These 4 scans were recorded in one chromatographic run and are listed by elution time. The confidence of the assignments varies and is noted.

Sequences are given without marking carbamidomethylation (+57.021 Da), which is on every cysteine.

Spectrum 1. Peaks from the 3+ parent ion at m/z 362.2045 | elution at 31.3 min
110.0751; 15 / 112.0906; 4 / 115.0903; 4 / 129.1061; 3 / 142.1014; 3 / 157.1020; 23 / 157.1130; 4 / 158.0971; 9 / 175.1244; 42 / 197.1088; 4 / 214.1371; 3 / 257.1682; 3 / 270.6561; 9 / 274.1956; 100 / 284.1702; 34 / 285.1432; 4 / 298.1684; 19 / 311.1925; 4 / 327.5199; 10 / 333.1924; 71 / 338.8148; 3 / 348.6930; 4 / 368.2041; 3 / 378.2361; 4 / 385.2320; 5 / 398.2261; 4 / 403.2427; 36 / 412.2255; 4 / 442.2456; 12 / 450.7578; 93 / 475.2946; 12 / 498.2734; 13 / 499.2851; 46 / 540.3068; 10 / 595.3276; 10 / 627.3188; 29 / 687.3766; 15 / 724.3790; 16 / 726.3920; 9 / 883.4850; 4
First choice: ALGRFHEVR
Reliability: tentative
Annotation:
y8-H2O 2+ 498.2734

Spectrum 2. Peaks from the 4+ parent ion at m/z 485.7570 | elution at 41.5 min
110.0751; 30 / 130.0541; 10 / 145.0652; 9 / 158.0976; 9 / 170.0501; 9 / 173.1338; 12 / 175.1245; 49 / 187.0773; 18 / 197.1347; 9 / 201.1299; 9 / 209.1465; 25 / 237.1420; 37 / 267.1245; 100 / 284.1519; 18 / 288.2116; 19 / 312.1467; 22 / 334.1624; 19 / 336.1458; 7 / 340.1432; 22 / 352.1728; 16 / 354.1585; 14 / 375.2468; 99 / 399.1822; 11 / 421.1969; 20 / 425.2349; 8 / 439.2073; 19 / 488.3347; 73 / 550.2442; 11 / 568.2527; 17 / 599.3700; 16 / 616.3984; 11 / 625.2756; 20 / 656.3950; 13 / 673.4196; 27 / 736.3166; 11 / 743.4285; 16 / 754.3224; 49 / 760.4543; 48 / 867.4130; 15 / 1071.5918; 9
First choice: GKHVDSEGEIKSGQLSLR
Reliability: tentative
Annotation:
b7-NH3 736.3166

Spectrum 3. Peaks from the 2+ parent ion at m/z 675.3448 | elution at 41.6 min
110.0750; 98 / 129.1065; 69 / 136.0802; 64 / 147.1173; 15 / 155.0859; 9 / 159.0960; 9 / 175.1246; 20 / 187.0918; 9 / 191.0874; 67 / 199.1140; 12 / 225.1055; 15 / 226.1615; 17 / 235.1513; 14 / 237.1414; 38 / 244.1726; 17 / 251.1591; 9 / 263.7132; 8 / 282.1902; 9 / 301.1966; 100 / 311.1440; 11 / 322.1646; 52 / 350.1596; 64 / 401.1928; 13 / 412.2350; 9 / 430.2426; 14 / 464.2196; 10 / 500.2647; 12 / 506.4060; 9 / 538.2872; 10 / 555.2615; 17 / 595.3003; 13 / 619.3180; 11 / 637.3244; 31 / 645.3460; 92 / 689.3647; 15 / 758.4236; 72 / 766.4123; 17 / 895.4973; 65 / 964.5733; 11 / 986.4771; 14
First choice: (+42.01)-GQQVHLGSAEGPK
Reliability: tentative
Annotation: -

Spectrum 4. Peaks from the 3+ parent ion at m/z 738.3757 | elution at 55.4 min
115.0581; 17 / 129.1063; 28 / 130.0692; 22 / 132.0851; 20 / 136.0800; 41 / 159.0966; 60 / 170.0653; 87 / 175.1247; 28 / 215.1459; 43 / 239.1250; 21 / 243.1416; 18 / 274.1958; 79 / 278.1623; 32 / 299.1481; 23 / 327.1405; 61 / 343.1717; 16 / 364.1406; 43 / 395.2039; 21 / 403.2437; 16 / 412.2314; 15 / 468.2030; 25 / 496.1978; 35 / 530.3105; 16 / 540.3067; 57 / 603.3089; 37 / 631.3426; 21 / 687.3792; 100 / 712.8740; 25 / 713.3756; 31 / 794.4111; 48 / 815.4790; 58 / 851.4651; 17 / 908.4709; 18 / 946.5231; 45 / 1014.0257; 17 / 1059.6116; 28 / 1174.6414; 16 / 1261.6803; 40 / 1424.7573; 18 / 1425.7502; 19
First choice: WPNDIYYSDLM(+15.99)KIGGVLVN
Reliability: fairly confident
Annotation:
y9 946.5231
y10 +L 1059.6116
y10 2+ 530.3105
y11 +D 1174.6414
y12 +S 1261.6803
y12 2+ 631.3426
y13 +Y 1424.7573
y13 2+ 712.8740
y14 2+ +Y 794.4111
y16 2+ +DI 908.4709
y18 2+ +PN 1014.0257
y13 2+ isotope 713.3756
y13 isotope 1425.7502

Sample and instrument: The sample material stems from Homo sapiens. Fragmented using HCD.